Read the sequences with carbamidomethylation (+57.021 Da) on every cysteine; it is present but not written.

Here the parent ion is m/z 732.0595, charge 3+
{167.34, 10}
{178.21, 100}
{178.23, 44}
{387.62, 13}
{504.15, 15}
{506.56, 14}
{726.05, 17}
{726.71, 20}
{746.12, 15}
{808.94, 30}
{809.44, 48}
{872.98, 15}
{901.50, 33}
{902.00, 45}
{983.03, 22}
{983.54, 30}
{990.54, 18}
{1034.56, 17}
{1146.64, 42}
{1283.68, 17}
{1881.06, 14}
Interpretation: GATYGKPVHHGVNQLK[+114.0429]FAR [probable, 90%]
PTMs: a diglycine remnant of ubiquitin on K16; Molecular formula: C98H152N32O26; Calculated monoisotopic mass: 2193.1556 Da; Precursor mass error: +0.5 ppm; Explained intensity: 55%; Bonds covered: 7 of 18; Organism: Homo sapiens
Peak assignments: 726.05 = p-H2O^3, 808.94 = y13^2, 809.44 = y13^2 isotope, 872.98 = y14^2, 901.50 = y15^2, 902.00 = y15^2 isotope, 983.03 = y16^2, 983.54 = y16^2 isotope, 990.54 = y7, 1146.64 = y9, 1283.68 = y10

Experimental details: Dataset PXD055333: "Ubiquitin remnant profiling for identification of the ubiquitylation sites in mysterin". The sample material stems from Homo sapiens. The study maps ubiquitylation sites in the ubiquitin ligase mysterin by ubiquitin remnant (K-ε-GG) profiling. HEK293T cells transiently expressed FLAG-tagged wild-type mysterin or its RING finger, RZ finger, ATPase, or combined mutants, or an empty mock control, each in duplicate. Recorded for this sample: strain: HEK293T; material: cells; genotype: mysterin RING finger mutant (H4014N) overexpression; extract: K-ε-GG ubiquitin remnant peptide enrichment. Digested with trypsin. How were the spectra acquired? On Orbitrap Fusion Lumos, using HCD.